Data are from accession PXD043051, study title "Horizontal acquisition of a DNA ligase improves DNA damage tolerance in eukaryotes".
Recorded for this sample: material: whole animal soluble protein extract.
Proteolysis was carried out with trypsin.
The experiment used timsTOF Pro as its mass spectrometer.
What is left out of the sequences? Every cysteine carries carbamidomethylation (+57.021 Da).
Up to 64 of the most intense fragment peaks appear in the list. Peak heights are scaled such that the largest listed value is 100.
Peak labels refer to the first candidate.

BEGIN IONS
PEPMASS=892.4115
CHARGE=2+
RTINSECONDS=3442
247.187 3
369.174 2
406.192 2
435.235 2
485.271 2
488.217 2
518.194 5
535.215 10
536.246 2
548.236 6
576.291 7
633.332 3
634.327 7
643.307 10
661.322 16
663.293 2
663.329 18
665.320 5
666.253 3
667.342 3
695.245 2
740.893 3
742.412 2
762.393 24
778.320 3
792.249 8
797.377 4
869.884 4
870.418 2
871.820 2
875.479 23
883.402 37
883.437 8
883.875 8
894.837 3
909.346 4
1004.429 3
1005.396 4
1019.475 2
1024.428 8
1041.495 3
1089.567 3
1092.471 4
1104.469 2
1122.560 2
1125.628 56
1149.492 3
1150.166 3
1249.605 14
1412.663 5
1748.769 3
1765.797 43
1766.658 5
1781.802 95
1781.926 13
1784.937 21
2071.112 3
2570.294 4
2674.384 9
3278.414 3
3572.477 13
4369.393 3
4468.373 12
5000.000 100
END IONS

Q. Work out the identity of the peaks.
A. 576.29 is y4, 663.33 is y5, 762.39 is y6, 875.48 is y7, 1089.57 is y9, 1249.61 is y10, 1412.66 is y11, 535.22 is b4, 695.25 is b5, 909.35 is b7, 518.19 is b4-NH3, 1004.43 is b8-H2O, 1005.40 is b8-NH3, 1104.47 is b9-NH3, 883.40 is precursor-H2O²⁺, 488.22 is int. CDVI

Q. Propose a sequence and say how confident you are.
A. QNEYCDVIVSQICR
Assignment confidence: secure
Close rivals: none in contention

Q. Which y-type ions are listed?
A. y4, y5, y6, y7, y9, y10 and y11.

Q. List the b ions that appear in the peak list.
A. b4, b5 and b7.

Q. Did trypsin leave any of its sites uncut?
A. Zero.

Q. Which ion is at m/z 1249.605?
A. The peak at m/z 1249.605 belongs to y10, i.e. the last 10 residues (CDVIVSQICR), charge 1+.